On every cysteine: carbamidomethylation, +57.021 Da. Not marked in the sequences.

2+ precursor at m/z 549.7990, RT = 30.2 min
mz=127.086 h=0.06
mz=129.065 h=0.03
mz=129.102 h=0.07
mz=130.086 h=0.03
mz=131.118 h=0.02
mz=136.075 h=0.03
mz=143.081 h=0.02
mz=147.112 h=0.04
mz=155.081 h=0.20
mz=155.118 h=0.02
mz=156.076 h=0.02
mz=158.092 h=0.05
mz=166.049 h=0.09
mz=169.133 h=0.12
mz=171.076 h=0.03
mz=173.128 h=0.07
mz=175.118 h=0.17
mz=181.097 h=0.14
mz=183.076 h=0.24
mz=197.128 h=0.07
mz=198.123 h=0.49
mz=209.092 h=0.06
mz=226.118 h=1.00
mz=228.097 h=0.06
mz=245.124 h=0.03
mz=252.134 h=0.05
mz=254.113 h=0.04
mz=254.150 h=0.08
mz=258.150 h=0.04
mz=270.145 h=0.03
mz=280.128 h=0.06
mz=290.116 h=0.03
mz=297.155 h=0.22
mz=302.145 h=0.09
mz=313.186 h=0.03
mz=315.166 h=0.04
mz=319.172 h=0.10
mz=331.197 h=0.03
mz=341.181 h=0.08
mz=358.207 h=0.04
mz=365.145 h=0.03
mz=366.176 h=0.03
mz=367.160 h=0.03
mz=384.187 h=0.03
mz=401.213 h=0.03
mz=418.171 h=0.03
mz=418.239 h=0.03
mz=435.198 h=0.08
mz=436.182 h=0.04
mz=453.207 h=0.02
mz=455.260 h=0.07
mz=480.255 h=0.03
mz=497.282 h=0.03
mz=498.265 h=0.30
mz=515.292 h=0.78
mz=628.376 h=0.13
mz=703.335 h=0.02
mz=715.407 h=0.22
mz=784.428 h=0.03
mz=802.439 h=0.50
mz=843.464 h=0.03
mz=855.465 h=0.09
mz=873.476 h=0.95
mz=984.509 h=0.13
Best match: [Delta:H(2)C(2)]-AQASSIPVGSR - fairly high
Matched intensity: 78% | Cleavages seen: 8 of 10 | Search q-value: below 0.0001 | Taxon: Homo sapiens | Residues whose order the peaks leave open: A1-Q2, G9-S10
Matched peaks: y1-NH3 158.092 | int PV-CO 169.133 | y1 175.118 | int PV 197.128 | a2 198.123 | b2-NH3 209.092 | b2 226.118 | y2-NH3 245.124 | int PVG 254.150 | y5^2 258.150 | b3-NH3 280.128 | b3 297.155 | y3-NH3 302.145 | y3 319.172 | int PVGS 341.181 | y7^2 358.207 | b4-H2O 366.176 | b4-NH3 367.160 | b4 384.187 | y4-NH3 401.213 | y4 418.239 | b5-H2O 453.207 | y5-H2O 497.282 | y5-NH3 498.265 | y5 515.292 | y6 628.376 | y7 715.407 | y8-H2O 784.428 | y8 802.439 | y9-H2O 855.465 | y9 873.476 | y10-NH3 984.509

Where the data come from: organism=Homo sapiens. Sample details: strain: OCI-AML5; material: cells. enzyme=trypsin. Fragmentation was carried out by HCD, with Q Exactive HF as the instrument.